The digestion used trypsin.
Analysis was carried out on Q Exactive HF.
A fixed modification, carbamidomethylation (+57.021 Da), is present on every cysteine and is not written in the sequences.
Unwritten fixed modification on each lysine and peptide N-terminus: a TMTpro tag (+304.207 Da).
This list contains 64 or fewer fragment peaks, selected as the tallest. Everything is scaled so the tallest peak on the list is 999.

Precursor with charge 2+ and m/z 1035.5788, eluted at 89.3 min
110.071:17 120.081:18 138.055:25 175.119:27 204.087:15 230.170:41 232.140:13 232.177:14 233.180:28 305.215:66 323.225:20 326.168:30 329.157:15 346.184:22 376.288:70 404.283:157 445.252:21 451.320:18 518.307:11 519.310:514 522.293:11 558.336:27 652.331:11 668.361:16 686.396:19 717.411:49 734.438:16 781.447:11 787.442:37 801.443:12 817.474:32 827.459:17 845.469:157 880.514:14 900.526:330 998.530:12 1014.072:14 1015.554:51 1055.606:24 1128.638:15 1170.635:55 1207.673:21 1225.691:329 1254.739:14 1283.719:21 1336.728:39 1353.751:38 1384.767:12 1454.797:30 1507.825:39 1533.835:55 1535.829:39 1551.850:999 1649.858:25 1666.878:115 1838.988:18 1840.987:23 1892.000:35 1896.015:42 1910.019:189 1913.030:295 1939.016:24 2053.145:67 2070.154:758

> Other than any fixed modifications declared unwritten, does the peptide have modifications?
No, nothing to report.

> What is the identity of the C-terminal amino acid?
R, that is, arginine.

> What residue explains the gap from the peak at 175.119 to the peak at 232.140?
The gap equals 57.021 and corresponds to glycine (G), which has a residue mass of 57.021.

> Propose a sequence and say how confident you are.
VDPTQPIDLTQLVNGR - very strong, 99%

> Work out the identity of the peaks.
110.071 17 ?
120.081 18 ?
138.055 25 ?
175.119 27 y1
204.087 15 ?
230.170 41 ?
232.140 13 y2
232.177 14 ?
233.180 28 ?
305.215 66 tag ion
323.225 20 ?
326.168 30 int PID
329.157 15 y3-NH3
346.184 22 y3
376.288 70 a1
404.283 157 b1
445.252 21 y4
451.320 18 ?
518.307 11 ?
519.310 514 b2
522.293 11 ?
558.336 27 y5
652.331 11 int PTQPID
668.361 16 int PIDLTQ
686.396 19 y6
717.411 49 b4
734.438 16 ?
781.447 11 ?
787.442 37 y7
801.443 12 ?
817.474 32 a5
827.459 17 b5-H2O
845.469 157 b5
880.514 14 ?
900.526 330 y8
998.530 12 y9-NH3
1014.072 14 ?
1015.554 51 y9
1055.606 24 b7
1128.638 15 y10
1170.635 55 b8
1207.673 21 y11-H2O
1225.691 329 y11
1254.739 14 ?
1283.719 21 b9
1336.728 39 y12-NH3
1353.751 38 y12
1384.767 12 b10
1454.797 30 y13
1507.825 39 ?
1533.835 55 y14-H2O
1535.829 39 ?
1551.850 999 y14
1649.858 25 y15-NH3
1666.878 115 y15
1838.988 18 ?
1840.987 23 ?
1892.000 35 ?
1896.015 42 ?
1910.019 189 ?
1913.030 295 ?
1939.016 24 ?
2053.145 67 ?
2070.154 758 p

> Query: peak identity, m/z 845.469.
The signal at m/z 845.469 corresponds to b5, namely the first 5 residues (VDPTQ), charge 1+.

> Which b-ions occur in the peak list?
b1, b2, b4, b5, b7, b8, b9 and b10.